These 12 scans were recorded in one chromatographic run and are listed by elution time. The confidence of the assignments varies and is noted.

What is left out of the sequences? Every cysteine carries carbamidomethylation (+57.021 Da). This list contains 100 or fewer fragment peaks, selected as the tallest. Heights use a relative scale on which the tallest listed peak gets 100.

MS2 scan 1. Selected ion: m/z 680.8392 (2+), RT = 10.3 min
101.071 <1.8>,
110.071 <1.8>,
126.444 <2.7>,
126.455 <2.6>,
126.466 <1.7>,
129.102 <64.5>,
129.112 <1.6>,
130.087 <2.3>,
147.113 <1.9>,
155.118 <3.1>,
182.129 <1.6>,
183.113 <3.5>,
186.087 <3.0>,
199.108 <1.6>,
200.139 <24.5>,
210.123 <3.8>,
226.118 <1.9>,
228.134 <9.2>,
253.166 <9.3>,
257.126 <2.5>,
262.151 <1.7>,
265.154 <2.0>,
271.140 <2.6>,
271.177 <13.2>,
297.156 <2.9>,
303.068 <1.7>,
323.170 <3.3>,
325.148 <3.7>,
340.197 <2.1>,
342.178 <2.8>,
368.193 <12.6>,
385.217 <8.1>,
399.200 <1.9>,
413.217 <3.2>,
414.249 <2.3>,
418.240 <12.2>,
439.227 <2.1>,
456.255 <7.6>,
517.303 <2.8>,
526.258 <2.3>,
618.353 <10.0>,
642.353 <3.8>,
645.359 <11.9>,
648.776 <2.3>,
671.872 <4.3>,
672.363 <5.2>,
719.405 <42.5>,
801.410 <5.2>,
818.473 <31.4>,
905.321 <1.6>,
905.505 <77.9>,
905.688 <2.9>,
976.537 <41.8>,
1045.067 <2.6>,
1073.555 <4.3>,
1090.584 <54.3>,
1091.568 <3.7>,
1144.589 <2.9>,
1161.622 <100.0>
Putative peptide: no confident match
Some peaks fit a peptide that may have been co-isolated: AKANASVTTVGVSR/2 at m/z 680.88, with b2 at 200.139; y2 at 262.151; b3 at 271.177; b4 at 385.217; y4 at 418.240; b5 at 456.255; y6 at 618.353; b7 at 642.353; y7 at 719.405; y8 at 818.473; y9 at 905.505; y10 at 976.537; y11 at 1090.584; y12 at 1161.622

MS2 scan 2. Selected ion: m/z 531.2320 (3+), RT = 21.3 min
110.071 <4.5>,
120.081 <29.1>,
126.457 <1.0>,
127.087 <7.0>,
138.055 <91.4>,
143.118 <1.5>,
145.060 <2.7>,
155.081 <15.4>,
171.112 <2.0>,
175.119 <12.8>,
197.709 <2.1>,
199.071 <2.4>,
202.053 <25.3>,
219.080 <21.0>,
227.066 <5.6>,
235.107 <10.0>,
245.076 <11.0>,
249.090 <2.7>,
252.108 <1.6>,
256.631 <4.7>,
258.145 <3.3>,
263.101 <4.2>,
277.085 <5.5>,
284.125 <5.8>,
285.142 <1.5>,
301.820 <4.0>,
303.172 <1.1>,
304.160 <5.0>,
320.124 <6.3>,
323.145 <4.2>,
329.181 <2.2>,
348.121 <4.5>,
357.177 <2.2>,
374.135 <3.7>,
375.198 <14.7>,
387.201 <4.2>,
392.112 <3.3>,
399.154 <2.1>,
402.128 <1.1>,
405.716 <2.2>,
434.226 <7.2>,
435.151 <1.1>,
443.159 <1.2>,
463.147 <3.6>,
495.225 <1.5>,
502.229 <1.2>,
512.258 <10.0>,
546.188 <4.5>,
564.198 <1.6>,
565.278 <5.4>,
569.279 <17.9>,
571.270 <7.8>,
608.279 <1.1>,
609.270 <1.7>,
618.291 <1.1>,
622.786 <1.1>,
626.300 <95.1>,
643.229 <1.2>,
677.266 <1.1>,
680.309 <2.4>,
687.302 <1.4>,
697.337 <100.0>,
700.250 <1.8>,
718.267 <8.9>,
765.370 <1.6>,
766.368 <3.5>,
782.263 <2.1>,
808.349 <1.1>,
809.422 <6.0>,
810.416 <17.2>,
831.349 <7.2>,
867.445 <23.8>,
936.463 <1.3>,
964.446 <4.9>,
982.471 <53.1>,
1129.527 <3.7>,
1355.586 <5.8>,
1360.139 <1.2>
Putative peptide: unknown

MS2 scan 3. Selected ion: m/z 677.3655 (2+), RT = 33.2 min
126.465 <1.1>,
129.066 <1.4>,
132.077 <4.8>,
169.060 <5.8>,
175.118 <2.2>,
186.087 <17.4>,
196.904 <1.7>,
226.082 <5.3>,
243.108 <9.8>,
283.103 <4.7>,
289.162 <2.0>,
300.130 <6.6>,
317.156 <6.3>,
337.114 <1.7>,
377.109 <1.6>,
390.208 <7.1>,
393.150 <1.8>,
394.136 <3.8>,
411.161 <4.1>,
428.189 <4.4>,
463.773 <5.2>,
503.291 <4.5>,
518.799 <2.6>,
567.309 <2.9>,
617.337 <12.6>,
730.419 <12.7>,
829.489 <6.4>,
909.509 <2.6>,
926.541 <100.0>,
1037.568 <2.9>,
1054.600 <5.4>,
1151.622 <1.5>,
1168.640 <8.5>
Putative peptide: unidentified

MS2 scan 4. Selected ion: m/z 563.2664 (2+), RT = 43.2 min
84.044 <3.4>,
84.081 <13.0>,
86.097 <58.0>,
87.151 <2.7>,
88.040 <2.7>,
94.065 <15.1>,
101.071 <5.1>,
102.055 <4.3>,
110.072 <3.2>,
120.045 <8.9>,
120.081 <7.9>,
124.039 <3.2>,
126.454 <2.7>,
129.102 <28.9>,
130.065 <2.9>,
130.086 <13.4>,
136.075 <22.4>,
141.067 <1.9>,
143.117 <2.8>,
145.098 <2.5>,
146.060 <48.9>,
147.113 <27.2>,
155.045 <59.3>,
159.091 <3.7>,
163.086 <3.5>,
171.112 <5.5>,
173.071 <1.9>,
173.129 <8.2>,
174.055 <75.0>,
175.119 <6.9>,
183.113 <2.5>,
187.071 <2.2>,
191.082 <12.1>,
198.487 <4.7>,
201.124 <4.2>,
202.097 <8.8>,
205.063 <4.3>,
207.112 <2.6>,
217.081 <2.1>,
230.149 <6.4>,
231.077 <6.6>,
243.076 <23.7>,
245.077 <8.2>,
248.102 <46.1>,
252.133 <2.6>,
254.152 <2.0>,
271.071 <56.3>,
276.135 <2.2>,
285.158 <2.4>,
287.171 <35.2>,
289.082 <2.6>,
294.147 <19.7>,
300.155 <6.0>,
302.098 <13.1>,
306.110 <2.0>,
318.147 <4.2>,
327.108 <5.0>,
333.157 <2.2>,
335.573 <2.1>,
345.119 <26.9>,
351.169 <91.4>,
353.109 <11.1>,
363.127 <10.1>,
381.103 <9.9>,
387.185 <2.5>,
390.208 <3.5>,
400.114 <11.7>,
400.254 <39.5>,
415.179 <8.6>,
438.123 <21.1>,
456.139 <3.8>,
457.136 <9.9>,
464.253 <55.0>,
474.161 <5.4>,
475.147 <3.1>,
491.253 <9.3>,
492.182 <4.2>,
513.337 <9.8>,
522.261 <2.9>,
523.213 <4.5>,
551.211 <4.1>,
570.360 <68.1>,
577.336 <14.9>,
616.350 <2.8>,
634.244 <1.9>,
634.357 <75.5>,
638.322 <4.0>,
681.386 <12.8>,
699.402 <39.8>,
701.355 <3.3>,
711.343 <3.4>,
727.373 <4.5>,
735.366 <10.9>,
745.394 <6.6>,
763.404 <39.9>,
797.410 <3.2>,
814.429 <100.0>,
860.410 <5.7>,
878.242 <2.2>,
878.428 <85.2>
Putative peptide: not identified

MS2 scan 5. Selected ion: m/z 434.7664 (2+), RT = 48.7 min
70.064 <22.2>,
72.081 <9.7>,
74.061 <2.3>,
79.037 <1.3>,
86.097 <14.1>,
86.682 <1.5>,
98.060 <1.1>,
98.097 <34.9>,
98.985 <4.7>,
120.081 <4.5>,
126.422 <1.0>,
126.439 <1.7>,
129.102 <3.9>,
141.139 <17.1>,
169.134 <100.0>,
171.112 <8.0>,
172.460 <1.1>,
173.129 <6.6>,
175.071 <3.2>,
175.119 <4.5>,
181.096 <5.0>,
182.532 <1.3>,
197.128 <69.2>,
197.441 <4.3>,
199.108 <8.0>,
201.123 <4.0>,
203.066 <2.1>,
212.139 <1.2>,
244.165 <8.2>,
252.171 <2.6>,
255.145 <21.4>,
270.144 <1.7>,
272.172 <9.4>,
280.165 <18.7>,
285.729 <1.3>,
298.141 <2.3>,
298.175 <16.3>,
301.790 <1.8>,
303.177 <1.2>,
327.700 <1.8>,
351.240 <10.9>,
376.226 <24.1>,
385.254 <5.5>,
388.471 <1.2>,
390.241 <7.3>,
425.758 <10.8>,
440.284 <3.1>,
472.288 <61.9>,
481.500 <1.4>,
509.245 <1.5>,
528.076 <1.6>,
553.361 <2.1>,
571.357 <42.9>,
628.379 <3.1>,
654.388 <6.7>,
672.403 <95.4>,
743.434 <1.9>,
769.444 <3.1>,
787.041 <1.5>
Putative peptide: unknown

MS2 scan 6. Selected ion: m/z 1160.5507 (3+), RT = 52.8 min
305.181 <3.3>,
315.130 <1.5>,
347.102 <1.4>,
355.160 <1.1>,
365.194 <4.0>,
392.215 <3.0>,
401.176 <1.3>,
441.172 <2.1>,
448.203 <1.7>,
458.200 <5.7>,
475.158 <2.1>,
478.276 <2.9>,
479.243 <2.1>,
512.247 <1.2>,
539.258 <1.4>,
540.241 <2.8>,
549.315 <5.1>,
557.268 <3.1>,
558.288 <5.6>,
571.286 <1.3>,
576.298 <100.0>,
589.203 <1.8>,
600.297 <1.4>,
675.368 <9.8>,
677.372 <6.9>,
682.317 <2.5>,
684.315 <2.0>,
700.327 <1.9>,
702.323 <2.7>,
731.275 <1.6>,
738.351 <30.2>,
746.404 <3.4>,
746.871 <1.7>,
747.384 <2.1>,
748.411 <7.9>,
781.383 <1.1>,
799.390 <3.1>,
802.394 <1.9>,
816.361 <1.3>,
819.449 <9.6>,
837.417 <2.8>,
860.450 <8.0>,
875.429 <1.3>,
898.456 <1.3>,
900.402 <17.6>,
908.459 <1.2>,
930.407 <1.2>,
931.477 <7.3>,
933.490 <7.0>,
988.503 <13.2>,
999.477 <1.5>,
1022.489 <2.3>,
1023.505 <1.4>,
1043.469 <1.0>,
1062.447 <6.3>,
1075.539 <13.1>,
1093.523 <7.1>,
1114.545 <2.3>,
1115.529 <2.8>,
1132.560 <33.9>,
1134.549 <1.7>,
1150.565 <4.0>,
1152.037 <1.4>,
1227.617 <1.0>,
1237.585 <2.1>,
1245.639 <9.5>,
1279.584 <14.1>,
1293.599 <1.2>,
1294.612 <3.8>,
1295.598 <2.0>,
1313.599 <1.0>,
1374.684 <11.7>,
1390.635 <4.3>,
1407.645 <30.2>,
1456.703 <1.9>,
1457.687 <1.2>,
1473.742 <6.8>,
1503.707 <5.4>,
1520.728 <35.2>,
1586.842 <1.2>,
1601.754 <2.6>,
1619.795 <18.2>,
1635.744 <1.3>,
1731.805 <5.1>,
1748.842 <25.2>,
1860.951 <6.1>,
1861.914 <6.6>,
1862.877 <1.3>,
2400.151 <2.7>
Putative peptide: unassigned

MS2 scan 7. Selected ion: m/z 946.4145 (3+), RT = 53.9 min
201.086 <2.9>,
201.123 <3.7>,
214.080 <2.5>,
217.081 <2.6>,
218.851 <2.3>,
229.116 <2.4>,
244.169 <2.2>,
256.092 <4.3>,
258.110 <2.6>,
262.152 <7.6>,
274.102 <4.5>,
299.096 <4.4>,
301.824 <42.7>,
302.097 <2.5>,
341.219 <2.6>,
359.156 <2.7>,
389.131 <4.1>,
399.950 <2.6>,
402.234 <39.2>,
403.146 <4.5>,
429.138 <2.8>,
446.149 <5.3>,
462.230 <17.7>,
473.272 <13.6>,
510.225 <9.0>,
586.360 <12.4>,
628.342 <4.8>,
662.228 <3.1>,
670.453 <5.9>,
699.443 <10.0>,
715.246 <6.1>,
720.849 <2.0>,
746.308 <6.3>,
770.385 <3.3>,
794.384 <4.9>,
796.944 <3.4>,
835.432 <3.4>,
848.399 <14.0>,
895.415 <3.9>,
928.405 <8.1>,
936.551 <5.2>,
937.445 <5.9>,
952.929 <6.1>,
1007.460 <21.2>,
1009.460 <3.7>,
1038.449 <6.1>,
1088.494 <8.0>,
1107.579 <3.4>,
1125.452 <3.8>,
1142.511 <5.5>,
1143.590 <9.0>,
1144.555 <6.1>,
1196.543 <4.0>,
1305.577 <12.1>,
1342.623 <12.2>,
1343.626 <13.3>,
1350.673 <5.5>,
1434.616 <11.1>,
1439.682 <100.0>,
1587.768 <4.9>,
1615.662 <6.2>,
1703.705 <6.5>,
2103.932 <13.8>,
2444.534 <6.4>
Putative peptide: unidentified
Some peaks fit a peptide that may have been co-isolated: DGSGEDTASIDSDFPPTHGDFSQAPSAK/3 at m/z 946.08, with y4 at 402.234; b5 at 446.149; y5 at 473.272; b7 at 662.228; y8 at 835.432; y14 at 1439.682

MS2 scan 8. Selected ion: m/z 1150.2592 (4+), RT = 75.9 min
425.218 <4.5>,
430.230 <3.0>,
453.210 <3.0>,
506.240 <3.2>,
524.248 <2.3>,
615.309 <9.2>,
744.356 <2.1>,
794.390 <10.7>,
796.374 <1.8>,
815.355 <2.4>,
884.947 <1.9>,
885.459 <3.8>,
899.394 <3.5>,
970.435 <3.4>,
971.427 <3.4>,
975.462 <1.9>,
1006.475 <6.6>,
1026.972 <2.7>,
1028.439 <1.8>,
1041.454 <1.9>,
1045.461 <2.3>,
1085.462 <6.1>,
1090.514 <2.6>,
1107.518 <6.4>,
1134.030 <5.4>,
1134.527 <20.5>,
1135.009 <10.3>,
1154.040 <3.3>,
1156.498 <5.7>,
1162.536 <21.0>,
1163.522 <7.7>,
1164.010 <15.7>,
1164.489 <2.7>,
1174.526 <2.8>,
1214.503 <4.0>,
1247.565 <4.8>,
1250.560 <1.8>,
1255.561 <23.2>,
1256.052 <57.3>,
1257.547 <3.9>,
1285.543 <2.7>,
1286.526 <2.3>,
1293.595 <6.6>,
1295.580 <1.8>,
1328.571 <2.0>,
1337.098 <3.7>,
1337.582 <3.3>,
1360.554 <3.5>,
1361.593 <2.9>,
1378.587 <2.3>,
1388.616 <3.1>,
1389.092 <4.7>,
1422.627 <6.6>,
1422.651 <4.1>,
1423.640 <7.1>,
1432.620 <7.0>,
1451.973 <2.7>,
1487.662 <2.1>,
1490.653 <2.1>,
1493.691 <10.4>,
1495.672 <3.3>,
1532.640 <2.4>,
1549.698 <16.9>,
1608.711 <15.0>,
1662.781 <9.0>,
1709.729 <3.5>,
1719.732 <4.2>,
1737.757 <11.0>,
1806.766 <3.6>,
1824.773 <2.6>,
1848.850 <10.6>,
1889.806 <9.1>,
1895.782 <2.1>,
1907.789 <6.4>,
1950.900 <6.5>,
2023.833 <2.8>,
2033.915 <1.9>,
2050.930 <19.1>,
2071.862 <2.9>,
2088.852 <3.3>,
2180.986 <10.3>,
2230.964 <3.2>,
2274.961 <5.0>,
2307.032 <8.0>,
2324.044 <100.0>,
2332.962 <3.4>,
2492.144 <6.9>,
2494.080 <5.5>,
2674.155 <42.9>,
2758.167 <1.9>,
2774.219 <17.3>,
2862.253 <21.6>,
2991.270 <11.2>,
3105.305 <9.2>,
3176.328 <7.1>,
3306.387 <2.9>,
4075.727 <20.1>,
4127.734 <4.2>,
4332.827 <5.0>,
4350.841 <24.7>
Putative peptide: unidentified

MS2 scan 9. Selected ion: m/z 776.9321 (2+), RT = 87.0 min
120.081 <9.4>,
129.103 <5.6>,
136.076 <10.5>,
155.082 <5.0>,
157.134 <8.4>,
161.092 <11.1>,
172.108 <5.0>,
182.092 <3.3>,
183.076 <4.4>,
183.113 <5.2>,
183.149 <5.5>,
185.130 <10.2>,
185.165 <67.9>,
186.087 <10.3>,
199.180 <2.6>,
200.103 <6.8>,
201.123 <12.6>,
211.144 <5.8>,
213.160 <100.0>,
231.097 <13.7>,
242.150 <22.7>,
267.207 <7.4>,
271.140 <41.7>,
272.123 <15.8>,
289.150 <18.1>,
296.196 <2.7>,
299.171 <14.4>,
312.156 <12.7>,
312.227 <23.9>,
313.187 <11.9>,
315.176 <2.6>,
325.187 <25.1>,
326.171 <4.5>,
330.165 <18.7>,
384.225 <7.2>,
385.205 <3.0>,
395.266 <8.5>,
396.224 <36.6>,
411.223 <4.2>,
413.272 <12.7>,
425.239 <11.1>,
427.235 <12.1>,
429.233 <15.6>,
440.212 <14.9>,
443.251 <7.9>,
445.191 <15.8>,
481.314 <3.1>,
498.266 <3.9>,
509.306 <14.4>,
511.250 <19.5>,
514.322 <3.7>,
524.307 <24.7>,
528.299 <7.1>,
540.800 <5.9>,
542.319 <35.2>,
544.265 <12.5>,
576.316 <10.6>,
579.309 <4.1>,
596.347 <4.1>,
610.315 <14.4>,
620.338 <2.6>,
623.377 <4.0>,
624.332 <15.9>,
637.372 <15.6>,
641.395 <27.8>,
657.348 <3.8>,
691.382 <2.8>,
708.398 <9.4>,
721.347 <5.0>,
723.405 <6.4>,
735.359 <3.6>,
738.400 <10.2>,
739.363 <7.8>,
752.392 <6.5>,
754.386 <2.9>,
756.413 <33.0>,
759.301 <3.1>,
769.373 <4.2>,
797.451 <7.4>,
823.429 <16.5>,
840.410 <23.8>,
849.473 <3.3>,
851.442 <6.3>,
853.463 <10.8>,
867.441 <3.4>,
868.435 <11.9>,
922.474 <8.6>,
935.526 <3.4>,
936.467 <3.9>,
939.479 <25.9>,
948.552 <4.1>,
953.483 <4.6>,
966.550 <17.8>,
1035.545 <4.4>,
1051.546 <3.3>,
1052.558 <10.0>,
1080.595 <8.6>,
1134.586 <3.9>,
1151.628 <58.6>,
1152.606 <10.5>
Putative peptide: unknown

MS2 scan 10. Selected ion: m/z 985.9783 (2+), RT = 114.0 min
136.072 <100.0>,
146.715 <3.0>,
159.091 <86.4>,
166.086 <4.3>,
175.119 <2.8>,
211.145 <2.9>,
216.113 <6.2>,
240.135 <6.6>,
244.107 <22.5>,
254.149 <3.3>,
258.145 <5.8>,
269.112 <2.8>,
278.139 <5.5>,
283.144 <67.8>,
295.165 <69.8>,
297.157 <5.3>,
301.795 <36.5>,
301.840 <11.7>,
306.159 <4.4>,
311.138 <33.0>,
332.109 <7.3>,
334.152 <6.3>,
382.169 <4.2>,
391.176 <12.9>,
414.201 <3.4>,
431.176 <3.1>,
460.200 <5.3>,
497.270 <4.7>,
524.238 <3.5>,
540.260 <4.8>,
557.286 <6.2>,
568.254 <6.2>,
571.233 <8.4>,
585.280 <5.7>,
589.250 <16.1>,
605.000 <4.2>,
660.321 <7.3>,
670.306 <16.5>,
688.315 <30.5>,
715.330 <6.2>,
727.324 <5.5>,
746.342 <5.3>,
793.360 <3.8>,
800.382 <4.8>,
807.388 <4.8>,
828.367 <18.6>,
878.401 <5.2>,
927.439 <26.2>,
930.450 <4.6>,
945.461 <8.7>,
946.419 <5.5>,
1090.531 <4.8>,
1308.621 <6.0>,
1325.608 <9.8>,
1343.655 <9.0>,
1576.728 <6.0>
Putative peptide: no reliable match

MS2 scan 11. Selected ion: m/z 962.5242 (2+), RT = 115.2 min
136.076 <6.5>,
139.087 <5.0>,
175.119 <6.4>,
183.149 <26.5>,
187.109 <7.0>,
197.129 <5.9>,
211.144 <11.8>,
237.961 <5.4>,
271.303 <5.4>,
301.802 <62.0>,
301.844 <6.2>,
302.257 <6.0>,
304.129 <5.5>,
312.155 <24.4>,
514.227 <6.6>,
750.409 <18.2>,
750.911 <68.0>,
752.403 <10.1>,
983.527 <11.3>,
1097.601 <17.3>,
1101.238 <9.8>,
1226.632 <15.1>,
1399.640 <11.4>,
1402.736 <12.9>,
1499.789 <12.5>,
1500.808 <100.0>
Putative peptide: unidentified

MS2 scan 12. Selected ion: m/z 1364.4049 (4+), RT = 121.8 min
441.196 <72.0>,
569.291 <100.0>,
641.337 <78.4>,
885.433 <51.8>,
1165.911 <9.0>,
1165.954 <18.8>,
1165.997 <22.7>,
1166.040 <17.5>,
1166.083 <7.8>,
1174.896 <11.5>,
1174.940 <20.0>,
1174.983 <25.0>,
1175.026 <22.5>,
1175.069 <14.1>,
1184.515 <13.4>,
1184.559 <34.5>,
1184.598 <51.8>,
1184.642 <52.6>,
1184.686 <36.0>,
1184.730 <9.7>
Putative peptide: no peptide assigned

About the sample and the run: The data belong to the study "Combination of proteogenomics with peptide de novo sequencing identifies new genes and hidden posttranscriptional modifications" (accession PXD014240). The sample originates from Sordaria macrospora. Experimental condition: strain: R19027 (wild type); genotype: wild type; genome: PRJNA391581; material: mycelium; time: 7 days; medium: BMM liquid medium; method: trypsin digestion, pH 8. The proteins had been digested by trypsin.